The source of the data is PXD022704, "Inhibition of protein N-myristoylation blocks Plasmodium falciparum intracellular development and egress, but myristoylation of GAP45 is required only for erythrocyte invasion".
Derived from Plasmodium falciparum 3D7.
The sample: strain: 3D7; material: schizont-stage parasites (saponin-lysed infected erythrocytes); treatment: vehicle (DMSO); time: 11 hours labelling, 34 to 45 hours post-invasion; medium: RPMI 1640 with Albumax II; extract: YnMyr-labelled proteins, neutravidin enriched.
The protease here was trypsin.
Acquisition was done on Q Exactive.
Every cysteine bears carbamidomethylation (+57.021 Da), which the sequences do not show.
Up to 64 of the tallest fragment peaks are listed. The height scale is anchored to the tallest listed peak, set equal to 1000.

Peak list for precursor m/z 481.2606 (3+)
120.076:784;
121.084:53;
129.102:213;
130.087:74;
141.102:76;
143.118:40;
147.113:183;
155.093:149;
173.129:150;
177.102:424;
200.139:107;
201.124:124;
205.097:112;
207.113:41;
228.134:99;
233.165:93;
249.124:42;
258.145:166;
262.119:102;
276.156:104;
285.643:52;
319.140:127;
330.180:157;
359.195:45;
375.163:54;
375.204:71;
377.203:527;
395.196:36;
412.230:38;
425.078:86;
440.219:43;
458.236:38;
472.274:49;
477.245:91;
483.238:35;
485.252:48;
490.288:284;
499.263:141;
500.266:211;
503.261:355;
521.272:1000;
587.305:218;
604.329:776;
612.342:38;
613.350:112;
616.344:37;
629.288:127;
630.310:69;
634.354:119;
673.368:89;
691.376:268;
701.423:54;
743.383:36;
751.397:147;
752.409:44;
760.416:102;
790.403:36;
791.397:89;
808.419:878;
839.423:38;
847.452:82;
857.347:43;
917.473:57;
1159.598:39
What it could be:
#1 KTFSGIGFNLTEK | 0.99
PTMs: none
Formula: C66H104N16O20
Calculated monoisotopic mass: 1440.7613 Da
Cleavages seen: 8 of 12
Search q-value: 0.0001
Protein: Rhoptry-associated protein 1 (PF3D7_1410400, Q8ILZ1)
Taxon: Plasmodium falciparum
Precursor neutral mass: 1440.760 Da
Order not fixed by the main ion series: K1-G5
Peak annotations:
129.102: y1-H2O
130.087: y1-NH3
147.113: y1
177.102: int. GF-CO
200.139: int. NL-CO
205.097: int. GF
228.134: int. NL
249.124: int. TF
258.145: y2-H2O
262.119: int. FN
276.156: y2
319.140: int. GFN
359.195: y3-H2O
375.204: int. FNL
377.203: y3
472.274: y4-H2O
490.288: y4
503.261: b5-H2O
521.272: b5
587.305: y5-NH3
604.329: y5
616.344: b6-H2O
634.354: b6
673.368: b7-H2O
691.376: b7
751.397: y6
790.403: y7-H2O
791.397: y7-NH3
808.419: y7